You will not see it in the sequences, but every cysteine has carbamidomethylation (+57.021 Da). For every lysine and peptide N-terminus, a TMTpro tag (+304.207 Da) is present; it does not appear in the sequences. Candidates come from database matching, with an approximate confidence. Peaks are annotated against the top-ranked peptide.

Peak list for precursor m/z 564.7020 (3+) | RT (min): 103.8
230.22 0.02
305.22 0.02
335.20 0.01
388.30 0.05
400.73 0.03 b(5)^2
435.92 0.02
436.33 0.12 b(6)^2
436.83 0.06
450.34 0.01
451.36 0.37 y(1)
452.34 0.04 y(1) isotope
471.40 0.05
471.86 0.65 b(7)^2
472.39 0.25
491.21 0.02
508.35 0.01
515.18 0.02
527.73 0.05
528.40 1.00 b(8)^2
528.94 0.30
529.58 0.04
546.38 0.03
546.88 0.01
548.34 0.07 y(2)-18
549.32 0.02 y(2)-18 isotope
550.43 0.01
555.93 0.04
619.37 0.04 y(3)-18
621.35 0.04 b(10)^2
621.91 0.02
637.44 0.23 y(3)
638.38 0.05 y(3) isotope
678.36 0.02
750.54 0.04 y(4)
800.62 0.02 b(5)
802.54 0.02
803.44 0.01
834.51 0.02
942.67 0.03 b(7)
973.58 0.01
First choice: GLLLVAALADK
Match probability: 90%
Not ruled out: n/a
Elemental formula: C66[13C]14H140N14[15N]4O20; Precursor mass error: -0.0 ppm; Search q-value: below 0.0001; Species: Streptomyces formicae; Neutral mass: 1691.084 Da

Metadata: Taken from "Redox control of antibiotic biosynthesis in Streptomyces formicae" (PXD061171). Material from Streptomyces formicae was analysed. Conditions of this sample: material: whole-cell biomass; medium: SFM agar; time: 5 days growth. Proteins were proteolysed with trypsin. How were the spectra acquired? On Orbitrap Eclipse, using CID. Fragment tolerance: 0.5 m/z.